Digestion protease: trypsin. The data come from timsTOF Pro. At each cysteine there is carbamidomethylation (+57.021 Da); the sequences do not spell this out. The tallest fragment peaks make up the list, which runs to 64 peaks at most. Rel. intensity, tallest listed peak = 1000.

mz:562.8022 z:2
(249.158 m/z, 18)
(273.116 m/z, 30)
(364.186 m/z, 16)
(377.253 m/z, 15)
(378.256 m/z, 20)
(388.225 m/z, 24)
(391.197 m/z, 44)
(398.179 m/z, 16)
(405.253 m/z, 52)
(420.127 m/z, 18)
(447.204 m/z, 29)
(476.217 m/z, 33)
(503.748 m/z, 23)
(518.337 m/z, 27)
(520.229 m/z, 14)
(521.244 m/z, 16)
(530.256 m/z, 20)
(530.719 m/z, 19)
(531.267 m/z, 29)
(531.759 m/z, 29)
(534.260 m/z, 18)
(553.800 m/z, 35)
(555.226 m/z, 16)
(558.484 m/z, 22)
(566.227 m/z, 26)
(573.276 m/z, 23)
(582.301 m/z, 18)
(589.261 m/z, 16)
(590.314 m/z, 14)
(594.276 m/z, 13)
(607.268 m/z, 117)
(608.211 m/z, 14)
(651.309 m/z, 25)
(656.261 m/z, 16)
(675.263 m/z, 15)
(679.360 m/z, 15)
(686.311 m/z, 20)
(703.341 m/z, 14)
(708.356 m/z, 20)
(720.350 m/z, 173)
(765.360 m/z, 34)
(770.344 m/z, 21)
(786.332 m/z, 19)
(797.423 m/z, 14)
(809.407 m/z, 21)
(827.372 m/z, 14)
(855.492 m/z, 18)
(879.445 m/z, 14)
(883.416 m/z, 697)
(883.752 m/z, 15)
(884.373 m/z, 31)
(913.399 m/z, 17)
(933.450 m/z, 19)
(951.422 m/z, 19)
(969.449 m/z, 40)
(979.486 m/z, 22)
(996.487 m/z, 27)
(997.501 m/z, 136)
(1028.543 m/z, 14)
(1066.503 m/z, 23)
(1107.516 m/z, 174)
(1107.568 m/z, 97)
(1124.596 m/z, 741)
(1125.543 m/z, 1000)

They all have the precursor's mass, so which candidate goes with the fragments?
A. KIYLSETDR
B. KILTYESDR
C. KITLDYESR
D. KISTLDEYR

The answer is A. The b and y ions that match come to 8 for A, 3 for B, 3 for C and 2 for D.

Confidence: very high
Annotation: y2-17 = 273.116, int YLS = 364.186, a3 = 377.253, b3-17 = 388.225, y3 = 391.197, b3 = 405.253, b4 = 518.337, y4 = 520.229, prec-18^2 = 553.800, y5-18 = 589.261, y5 = 607.268, y6 = 720.350, y7 = 883.416, b8-17 = 933.450, y8-17 = 979.486, y8 = 996.487, prec = 1124.596